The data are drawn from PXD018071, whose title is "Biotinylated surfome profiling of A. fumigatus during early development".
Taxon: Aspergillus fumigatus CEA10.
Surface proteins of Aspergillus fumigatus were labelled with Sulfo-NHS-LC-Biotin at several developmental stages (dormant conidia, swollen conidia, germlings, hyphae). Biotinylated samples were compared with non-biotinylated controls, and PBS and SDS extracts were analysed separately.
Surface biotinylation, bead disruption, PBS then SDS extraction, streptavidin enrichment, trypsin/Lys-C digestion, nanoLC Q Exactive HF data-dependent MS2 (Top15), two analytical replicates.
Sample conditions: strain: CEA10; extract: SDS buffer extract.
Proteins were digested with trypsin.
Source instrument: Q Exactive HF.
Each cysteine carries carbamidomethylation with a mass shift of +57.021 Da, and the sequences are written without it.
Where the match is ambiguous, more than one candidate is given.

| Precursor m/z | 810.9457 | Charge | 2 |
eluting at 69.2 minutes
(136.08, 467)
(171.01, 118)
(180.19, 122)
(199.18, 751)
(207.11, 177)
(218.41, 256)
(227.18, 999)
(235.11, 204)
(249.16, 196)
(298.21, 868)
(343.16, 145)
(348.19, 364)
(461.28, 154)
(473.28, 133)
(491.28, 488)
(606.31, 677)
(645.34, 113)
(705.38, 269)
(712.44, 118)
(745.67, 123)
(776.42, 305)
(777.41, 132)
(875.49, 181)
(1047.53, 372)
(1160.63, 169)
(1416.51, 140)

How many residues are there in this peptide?
16 amino acid residues.

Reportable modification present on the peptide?
Yes, modified as follows: deamidation on N11.

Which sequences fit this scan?
LLAYLGDVAVN[Deamidated]GSSIK
Estimated confidence: high

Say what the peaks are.
y5: 491.28
y6: 606.31
y7: 705.38
y8: 776.42
y9: 875.49
y11: 1047.53
y12: 1160.63
b2: 227.18
b3: 298.21
b4: 461.28
y5-H2O: 473.28
a2: 199.18
int AY-CO: 207.11
int AY: 235.11
int GDVA: 343.16
int LAY: 348.19
imm Y: 136.08